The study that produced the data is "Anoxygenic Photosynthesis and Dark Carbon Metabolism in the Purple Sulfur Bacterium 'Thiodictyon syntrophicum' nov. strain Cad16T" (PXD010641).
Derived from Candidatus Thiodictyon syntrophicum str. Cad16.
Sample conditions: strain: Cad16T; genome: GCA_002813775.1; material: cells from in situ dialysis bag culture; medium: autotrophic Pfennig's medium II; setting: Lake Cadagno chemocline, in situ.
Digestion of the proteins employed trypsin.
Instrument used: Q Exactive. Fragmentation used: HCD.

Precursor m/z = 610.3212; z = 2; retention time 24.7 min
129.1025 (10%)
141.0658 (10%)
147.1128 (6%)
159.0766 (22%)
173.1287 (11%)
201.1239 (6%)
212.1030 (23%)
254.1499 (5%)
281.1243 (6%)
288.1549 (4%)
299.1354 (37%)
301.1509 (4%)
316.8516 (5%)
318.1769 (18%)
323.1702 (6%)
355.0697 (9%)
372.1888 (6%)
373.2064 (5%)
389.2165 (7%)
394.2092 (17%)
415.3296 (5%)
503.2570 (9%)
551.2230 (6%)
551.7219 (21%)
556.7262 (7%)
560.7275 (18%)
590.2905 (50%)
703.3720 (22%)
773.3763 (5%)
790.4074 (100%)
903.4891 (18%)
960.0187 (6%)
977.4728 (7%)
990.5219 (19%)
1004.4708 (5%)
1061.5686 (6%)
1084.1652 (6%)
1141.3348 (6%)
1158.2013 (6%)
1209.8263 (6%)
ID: GTASISISNANGK (confidence 90%)
Theoretical neutral mass: 1218.6204 Da; Precursor mass error: +6.1 ppm; Share of listed intensity explained: 73%; Cleavages seen: 10 of 12; Protein's organism: Candidatus Thiodictyon
What each peak is: 790.4074 (y8), 590.2905 (y6), 299.1354 (b4-H2O), 212.1030 (b3-H2O), 159.0766 (b2), 703.3720 (y7), 990.5219 (y10), 903.4891 (y9), 318.1769 (y3), 173.1287 (int SI-CO), 141.0658 (b2-H2O), 129.1025 (y1-H2O), 503.2570 (y5), 389.2165 (y4), 372.1888 (y4-NH3), 147.1128 (y1), 201.1239 (int SI), 1061.5686 (y11), 773.3763 (y8-NH3), 373.2064 (int TASI), 301.1509 (y3-NH3), 288.1549 (int SIS)